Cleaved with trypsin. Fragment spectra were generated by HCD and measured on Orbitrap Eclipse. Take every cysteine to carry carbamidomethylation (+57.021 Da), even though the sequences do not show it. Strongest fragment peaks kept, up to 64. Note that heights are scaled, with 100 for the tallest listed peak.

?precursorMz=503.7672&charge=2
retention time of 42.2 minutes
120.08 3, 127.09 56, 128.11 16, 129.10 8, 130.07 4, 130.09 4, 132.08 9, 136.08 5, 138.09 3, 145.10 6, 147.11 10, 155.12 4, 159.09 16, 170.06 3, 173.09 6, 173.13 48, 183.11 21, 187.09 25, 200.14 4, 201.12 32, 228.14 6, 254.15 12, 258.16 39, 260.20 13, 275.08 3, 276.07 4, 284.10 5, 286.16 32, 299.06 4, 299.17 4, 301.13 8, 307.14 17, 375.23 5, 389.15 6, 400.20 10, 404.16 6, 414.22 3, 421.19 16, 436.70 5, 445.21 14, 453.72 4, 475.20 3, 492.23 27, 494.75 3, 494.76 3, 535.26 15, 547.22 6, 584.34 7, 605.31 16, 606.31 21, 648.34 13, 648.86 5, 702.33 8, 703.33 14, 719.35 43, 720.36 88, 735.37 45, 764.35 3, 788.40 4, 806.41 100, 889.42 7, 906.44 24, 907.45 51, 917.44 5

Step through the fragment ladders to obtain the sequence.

The 2+ precursor at m/z 503.7672 corresponds to a neutral mass of 1005.520 Da.

Take water plus a proton (19.018) as the start and read the y series from the C-terminus:
y1 147.11: +128.09 = K
y2 260.20: +113.09 = L/I
y3 375.23: +115.03 = D
y4 535.26: +160.03 = C(+57.02)
y5 648.34: +113.08 = L/I
y6 735.37: +87.03 = S
y7 806.41: +71.04 = A
y8 907.45: +101.04 = T
From the final y ion to the whole peptide (MH+): 99.08 = V

The spectrum matches VTASLCDLK, whose calculated mass is 1005.516 Da. The mass differences alone cannot distinguish L from I.

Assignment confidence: firm, 99%
Assignments: 129.10 -> y1-H2O, 130.09 -> y1-NH3, 147.11 -> y1, 173.13 -> a2, 183.11 -> b2-H2O, 201.12 -> b2, 254.15 -> b3-H2O, 260.20 -> y2, 375.23 -> y3, 389.15 -> LCD internal, 535.26 -> y4, 648.34 -> y5, 735.37 -> y6, 788.40 -> y7-H2O, 806.41 -> y7, 907.45 -> y8
Probably mixed in: VWNLANCK, charge 2, m/z 502.75; its peaks: 286.16 -> b2, 307.14 -> y2, 400.20 -> b3, 421.19 -> y3, 492.23 -> y4, 605.31 -> y5, 719.35 -> y6